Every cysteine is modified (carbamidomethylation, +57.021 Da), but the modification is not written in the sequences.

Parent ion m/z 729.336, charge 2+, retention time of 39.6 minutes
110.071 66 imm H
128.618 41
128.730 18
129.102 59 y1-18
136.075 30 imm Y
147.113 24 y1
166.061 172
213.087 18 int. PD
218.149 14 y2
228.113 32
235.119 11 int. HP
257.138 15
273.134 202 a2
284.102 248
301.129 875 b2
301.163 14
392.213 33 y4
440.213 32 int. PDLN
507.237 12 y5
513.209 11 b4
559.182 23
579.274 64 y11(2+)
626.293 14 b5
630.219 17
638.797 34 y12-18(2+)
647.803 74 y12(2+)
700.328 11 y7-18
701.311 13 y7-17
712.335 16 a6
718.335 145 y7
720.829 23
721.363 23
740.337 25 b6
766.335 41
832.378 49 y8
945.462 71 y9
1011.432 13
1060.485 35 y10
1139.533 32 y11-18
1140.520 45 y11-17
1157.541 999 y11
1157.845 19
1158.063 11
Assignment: YHPDLNPNDSSAK [confident, 99%]
Molecular formula: C62H92N18O23
Calculated mass: 1456.6583 Da
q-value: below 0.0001

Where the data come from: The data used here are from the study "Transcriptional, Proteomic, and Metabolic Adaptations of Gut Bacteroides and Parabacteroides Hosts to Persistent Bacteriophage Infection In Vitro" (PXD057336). Protein cleavage by trypsin. MS instrument: Orbitrap Exploris 480 | fragmentation: HCD.